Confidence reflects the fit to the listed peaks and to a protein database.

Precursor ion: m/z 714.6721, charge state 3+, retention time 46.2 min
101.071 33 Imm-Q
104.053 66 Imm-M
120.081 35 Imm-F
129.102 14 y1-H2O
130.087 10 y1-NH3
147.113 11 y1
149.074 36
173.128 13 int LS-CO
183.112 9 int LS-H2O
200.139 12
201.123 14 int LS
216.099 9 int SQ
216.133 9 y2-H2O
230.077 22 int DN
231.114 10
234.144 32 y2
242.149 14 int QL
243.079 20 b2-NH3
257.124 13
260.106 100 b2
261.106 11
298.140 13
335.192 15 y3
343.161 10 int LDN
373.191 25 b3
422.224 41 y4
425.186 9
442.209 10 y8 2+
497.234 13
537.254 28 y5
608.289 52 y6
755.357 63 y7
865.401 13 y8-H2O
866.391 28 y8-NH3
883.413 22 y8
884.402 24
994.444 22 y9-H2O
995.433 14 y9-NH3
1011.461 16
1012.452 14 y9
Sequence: MQLSQSLDNLQ[Deamidated]QFADSTSK [0.35]; MQLSQSLDNLQQ[Deamidated]FADSTSK [0.30]; MQLSQSLDN[Deamidated]LQQFADSTSK [0.20]; MQLSQ[Deamidated]SLDNLQQFADSTSK [0.10]
The peaks do not settle the modification site.
Precursor neutral mass: 2140.994 Da

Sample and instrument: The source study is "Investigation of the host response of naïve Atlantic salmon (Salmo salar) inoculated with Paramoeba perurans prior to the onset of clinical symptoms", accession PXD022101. Organism: Salmo salar. Proteolysis was carried out with trypsin. Data were collected with HCD fragmentation on Q Exactive.